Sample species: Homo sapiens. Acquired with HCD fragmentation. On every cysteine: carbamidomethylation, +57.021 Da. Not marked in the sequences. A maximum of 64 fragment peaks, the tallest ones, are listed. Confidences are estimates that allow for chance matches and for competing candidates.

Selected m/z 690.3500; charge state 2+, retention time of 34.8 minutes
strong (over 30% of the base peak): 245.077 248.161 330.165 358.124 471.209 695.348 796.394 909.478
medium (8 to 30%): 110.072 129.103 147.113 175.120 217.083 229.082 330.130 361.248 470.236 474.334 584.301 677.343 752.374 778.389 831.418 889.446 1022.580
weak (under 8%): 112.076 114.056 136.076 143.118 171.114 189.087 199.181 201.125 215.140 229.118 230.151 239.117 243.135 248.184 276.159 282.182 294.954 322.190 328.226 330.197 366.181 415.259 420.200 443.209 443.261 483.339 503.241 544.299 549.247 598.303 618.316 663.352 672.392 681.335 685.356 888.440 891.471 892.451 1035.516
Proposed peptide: (+42.01)-ADELITPQGHEK
Confidence: probable, 90%
Modified residues: acetylation on the N-terminus | Theoretical neutral mass: 1378.6729 Da | Protein match: N-acetylglucosamine-1-phosphotransferase subunit gamma (GNPTG, Q9UJJ9) | Position in protein: 196-207 | Species: Homo sapiens
Matched peaks: 147.113 y1, 276.159 y2, 470.236 y4, 695.348 y6, 796.394 y7, 909.478 y8, 114.056 b1, 229.082 b2, 358.124 b3, 471.209 b4, 129.103 y1-H2O, 677.343 y6-H2O, 778.389 y7-H2O, 891.471 y8-H2O, 892.451 b8-H2O, 330.130 a3, 681.335 p-H2O++, 215.140 IT internal, 217.083 DE-CO internal, 243.135 EL internal, 245.077 DE internal, 328.226 LIT internal, 420.200 PQGH internal, 110.072 Imm-H